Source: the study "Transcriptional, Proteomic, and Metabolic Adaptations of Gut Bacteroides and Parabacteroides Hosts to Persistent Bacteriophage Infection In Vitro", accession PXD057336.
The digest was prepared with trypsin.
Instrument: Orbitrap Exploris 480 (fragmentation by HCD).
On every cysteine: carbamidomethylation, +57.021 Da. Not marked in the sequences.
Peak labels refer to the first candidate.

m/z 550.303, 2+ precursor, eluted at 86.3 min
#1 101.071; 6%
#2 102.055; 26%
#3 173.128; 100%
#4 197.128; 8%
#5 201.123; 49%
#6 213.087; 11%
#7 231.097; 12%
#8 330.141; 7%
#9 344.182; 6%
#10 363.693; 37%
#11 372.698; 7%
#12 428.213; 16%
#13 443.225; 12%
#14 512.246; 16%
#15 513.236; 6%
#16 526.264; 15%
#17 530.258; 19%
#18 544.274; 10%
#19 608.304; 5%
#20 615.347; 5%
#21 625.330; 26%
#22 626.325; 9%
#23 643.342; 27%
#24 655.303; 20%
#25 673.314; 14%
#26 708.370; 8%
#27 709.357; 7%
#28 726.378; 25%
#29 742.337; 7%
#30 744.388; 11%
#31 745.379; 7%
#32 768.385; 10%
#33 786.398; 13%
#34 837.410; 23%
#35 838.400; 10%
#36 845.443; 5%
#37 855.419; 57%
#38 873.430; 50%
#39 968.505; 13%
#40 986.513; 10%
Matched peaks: 530.258 -> y4, 643.342 -> y5, 744.388 -> y6, 372.698 -> y6²⁺, 873.430 -> y7, 986.513 -> y8, 512.246 -> y4-H2O, 625.330 -> y5-H2O, 726.378 -> y6-H2O, 363.693 -> y6-H2O²⁺, 855.419 -> y7-H2O, 428.213 -> y7-H2O²⁺, 968.505 -> y8-H2O, 213.087 -> internal-ET-H2O, 231.097 -> internal-ET, 344.182 -> internal-LET, 102.055 -> imm. E
Peptide call: ILETIQ(deam)EPR
Confidence: 90%
Close rivals: nothing close
Mods: deamidation on Q6 | Bonds covered: 5 of 8 | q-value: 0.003 | Protein: Polyribonucleotide nucleotidyltransferase (pnp, A0A6N2RIY3) | Precursor neutral mass: 1098.591 Da | Order not fixed by the main ion series: Q6-R9